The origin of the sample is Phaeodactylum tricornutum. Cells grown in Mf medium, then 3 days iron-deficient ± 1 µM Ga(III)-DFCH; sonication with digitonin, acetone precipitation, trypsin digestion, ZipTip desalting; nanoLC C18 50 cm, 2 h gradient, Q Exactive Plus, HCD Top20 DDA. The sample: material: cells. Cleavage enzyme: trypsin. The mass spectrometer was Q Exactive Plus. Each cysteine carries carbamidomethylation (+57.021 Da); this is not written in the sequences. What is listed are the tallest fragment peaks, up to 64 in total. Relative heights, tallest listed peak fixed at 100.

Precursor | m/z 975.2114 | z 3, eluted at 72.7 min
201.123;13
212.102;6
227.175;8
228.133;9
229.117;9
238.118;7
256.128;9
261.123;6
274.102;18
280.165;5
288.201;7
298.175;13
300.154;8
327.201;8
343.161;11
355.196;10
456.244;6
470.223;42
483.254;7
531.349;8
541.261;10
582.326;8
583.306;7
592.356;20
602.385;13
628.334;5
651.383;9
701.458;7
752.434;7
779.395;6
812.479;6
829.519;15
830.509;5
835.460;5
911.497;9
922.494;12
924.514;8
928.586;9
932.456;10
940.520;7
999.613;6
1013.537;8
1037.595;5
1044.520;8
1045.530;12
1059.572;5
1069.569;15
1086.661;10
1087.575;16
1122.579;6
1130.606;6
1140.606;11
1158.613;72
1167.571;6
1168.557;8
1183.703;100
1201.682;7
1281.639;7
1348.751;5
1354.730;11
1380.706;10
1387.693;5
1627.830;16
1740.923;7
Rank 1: ILSSIHTSTFAPVTGDIPSAVQVASLALK, 0.99
Modified residues: none
Precursor error: +2.0 ppm
Bond coverage: 17 of 28
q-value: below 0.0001
Neutral mass: 2922.612 Da
Order not shown by the fragments: S3-H6, S8-T9, T14-D16, S25-K29
Matched peaks: 201.123 is int. LS | 227.175 is b2 | 228.133 is int. VQ | 229.117 is int. DI | 238.118 is int. PSA-H2O | 256.128 is int. PSA | 274.102 is int. TGD | 280.165 is int. PVT-H2O | 298.175 is int. PVT | 327.201 is int. VQV | 355.196 is int. PVTG | 470.223 is int. PVTGD | 483.254 is int. PSAVQ | 531.349 is y5 | 582.326 is int. PSAVQV | 583.306 is int. PVTGDI | 592.356 is y12++ | 602.385 is y6 | 628.334 is b12++ | 651.383 is b6 | 701.458 is y7 | 752.434 is b7 | 812.479 is y8-NH3 | 829.519 is y8 | 922.494 is b9-H2O | 928.586 is y9 | 940.520 is b9 | 999.613 is y10 | 1069.569 is b10-H2O | 1086.661 is y11 | 1087.575 is b10 | 1140.606 is b11-H2O | 1158.613 is b11 | 1183.703 is y12 | 1354.730 is b13 | 1627.830 is b16 | 1740.923 is b17